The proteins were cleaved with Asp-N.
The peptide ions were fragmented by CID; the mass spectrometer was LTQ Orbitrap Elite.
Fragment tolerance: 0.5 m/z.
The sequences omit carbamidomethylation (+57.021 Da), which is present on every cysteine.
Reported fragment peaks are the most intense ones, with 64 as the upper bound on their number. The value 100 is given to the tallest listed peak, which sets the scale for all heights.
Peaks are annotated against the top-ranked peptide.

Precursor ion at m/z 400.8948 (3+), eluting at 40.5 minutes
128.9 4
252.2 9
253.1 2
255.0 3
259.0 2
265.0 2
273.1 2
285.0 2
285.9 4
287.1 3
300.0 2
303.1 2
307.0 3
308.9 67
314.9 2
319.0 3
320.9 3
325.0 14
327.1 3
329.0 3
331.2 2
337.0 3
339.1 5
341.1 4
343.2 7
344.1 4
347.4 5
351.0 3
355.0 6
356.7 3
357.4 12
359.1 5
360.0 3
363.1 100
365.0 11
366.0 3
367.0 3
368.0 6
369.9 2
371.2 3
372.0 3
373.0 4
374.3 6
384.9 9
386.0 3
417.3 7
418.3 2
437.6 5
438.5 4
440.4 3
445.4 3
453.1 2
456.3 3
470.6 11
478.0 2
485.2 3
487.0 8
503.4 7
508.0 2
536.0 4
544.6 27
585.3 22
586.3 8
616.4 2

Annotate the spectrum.
ion	m/z
y5(2+)	308.9
b3	343.2
b9(3+)	357.4
y3	417.3
y3+i	418.3
b4	456.3
b8(2+)	470.6
b5	585.3
b5+i	586.3
y5	616.4

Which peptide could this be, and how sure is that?
DARLEAKREI (confidence 99%)

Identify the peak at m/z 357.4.
m/z 357.4 is due to b9(3+), that is, the first 9 residues (DARLEAKRE), charge 3+.

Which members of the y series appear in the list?
y3 and y5.

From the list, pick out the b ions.
b3, b4, b5, b8 and b9.